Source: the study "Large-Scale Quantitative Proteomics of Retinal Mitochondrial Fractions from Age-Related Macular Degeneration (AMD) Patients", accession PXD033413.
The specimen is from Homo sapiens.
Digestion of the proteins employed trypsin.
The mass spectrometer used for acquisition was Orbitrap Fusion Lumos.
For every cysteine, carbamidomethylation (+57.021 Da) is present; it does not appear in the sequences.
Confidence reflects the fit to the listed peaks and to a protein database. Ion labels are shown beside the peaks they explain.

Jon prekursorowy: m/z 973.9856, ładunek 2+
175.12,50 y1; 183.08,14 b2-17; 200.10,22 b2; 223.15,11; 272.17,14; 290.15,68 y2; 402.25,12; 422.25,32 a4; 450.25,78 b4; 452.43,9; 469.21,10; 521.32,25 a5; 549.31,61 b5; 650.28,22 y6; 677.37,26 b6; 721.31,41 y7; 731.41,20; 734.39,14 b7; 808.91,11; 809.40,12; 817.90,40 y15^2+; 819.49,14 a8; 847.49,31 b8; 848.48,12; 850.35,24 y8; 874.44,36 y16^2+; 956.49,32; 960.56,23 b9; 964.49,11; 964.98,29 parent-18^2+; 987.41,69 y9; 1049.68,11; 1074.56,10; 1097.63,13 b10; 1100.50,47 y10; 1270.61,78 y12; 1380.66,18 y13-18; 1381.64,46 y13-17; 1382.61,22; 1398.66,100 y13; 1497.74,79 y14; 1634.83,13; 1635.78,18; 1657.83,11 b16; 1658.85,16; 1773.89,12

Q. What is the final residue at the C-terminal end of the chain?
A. It is arginine (R).

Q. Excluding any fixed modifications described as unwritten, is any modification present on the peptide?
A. Nope.

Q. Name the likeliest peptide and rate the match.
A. AQLHVQGLLHEAGSTDDR
Confidence: confident

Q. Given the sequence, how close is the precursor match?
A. The error is -2.0 ppm, given a calculated m/z of 973.9876.

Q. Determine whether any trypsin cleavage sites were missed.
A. No site was missed.